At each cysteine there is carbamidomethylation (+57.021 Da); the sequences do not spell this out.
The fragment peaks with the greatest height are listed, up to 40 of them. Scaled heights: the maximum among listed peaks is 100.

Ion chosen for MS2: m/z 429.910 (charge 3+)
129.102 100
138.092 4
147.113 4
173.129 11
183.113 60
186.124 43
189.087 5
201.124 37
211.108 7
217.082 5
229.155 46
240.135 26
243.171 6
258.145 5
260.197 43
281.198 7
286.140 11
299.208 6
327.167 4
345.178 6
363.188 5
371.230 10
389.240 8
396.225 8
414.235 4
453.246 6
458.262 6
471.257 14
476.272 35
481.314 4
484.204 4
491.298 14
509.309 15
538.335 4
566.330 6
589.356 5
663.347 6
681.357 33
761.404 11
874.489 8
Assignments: 260.20 = y2, 389.24 = y3, 476.27 = y4, 589.36 = y5, 761.40 = y7, 874.49 = y8, 286.14 = b3, 414.24 = b4, 243.17 = y2-NH3, 371.23 = y3-H2O, 458.26 = y4-H2O, 211.11 = b2-H2O, 396.23 = b4-H2O, 509.31 = b5-H2O, 566.33 = b6-H2O, 681.36 = b7-H2O, 201.12 = a2, 258.15 = a3, 186.12 = int(GK), 189.09 = int(SE-CO), 217.08 = int(SE), 299.21 = int(GKL), 327.17 = int(SEK-H2O), 345.18 = int(SEK)
Interpretation: EVGKLGDISEKL (secure, 99%)
PTMs: none
Elemental formula: C56H98N14O20
Share of listed intensity explained: 51%
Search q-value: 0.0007
Protein's organism: Caenorhabditis elegans
Neutral mass: 1286.708 Da

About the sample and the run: Taxon: Caenorhabditis elegans. Recorded for this sample: strain: syp-4::ha(ie29); gfp::cosa-1(meIs8); genotype: HA-tagged SYP-4, GFP-tagged COSA-1; material: meiotic nuclei from germline; time: young adult (48 hours after L1); medium: peptone-enriched nematode growth medium with E. coli OP50; treatment: bait: anti-HA antibody (SYP-4::HA); extract: anti-HA immunoprecipitation, in-gel digestion. Proteolysis: chymotrypsin.